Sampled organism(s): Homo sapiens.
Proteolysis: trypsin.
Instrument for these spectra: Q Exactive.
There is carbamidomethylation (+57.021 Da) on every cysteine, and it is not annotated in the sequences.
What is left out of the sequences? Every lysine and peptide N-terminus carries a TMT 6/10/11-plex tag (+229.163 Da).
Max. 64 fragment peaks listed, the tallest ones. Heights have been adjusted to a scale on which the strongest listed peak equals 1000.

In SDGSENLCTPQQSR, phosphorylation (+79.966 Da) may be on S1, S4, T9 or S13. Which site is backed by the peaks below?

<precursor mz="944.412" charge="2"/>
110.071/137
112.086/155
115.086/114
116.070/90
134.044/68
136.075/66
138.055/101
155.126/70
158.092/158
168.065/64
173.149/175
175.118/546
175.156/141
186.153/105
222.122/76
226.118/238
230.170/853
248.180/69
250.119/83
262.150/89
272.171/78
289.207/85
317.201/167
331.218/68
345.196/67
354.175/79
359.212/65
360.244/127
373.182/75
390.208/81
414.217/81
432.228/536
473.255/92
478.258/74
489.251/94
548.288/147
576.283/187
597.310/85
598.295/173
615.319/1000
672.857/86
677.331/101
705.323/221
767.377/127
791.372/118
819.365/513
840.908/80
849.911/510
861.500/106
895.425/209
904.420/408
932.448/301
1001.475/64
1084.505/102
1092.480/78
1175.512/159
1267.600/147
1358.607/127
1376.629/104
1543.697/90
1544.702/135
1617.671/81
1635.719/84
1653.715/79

The site is T9, that is, SDGSENLCT(ph)PQQSR. A modification at T9 accounts for y2 at 262.150, y3 at 390.208 and y5 at 615.319, whereas one at S13 does not. Checked against b5 at 705.323, b6 at 819.365 and b7 at 932.448: T9 fits, no fit for S4. The evidence from b2 at 432.228, b6 at 819.365 and b7 at 932.448 fits T9 and not S1.

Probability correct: 99%
Marked peaks: 112.086 -> imm(R-17), 158.092 -> y1-17, 175.118 -> y1, 226.118 -> PQ internal, 230.170 -> cleaved tag, 262.150 -> y2, 289.207 -> a1, 317.201 -> b1, 354.175 -> PQQ internal, 373.182 -> y3-17, 390.208 -> y3, 414.217 -> b2-18, 432.228 -> b2, 489.251 -> b3, 548.288 -> a4, 576.283 -> b4, 597.310 -> y5-18, 598.295 -> y5-17, 615.319 -> y5, 677.331 -> a5, 705.323 -> b5, 791.372 -> a6, 819.365 -> b6, 895.425 -> precursor-98^2, 932.448 -> b7, 1092.480 -> b8, 1175.512 -> b9-98, 1358.607 -> y12-98